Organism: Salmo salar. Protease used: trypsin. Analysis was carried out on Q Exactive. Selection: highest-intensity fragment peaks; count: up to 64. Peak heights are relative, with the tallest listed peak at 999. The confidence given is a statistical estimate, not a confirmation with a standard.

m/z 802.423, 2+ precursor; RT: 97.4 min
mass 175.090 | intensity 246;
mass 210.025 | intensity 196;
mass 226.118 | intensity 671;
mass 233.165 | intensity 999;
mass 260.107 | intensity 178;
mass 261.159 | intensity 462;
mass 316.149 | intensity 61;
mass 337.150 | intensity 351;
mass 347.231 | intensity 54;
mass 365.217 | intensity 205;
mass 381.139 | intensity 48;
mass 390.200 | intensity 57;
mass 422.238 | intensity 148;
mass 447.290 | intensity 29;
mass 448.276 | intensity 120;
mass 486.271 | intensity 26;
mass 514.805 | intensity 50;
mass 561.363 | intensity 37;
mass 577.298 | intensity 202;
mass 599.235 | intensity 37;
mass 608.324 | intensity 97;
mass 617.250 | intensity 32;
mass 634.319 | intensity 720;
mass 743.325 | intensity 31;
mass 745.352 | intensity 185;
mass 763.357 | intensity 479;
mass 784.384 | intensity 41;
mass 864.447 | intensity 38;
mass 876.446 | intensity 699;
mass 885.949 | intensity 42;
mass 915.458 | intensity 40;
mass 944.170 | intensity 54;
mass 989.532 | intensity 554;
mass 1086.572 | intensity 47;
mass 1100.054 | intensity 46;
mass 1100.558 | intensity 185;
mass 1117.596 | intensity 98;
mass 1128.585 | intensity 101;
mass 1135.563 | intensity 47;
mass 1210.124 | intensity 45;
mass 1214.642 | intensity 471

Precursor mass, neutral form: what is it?
(m/z − 1.00728) × 2 = 1602.831 Da.

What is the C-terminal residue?
K, that is, lysine.

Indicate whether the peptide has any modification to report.
No modifications to list.

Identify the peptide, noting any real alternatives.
{"FIEPQIIEGPDFAK": "99%"}

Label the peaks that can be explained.
226.118: PQ internal
233.165: a2
261.159: b2
365.217: y3
390.200: b3
577.298: y5
634.319: y6
745.352: y7-H2O
763.357: y7
876.446: y8
989.532: y9
1100.558: y10-NH3
1117.596: y10
1214.642: y11

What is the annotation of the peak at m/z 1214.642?
m/z 1214.642 is identified as y11, representing the last 11 residues (PQIIEGPDFAK), charge 1+.